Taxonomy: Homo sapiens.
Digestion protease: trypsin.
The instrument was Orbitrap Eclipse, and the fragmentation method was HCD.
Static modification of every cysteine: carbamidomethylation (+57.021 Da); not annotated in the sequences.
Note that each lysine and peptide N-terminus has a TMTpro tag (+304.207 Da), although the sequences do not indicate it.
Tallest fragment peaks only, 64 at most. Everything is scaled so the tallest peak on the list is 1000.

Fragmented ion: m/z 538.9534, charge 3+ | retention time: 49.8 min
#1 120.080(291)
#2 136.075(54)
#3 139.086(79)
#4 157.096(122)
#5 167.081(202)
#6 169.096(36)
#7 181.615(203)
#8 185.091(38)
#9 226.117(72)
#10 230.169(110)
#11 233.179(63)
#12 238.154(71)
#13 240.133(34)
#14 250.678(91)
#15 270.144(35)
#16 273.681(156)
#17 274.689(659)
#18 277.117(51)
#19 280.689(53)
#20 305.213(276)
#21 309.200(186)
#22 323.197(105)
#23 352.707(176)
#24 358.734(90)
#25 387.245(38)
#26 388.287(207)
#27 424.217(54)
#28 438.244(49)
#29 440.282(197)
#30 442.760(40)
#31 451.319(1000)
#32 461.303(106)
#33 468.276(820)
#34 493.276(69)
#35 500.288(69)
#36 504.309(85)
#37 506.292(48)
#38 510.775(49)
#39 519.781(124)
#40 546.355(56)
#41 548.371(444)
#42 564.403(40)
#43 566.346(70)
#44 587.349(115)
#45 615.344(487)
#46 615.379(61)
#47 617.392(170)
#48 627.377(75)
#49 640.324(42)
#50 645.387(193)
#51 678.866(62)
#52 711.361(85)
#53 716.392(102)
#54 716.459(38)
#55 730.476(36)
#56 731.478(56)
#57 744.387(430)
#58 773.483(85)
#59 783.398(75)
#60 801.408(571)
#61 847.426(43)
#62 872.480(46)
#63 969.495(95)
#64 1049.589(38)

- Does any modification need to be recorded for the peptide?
  Yes, it bears phosphorylation on S6.

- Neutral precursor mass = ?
  1613.838 Da, from (m/z − 1.00728) × 3.

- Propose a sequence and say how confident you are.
  YFEGVS(ph)PK - 0.99

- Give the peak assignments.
  y1	451.319
y2	548.371
y2++	274.689
b1	468.276
b2	615.344
b3	744.387
b4	801.408
y3-H3PO4	617.392
y3-H3PO4++	309.200
y4-H3PO4	716.459
y4-H3PO4++	358.734
y5-H3PO4	773.483
y5-H3PO4++	387.245
y7-H3PO4	1049.589
b4-H2O	783.398
b6-H3PO4	969.495
a1	440.282
a2	587.349
a3	716.392
parent-H3PO4+++	506.292
int. GV	157.096
int. FE	277.117
Imm-F	120.080
Imm-Y	136.075
cleaved tag	305.213

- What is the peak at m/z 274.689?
  m/z 274.689 is assigned as y2++, that is, the last 2 residues (PK), charge 2+.

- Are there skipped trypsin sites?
  Zero.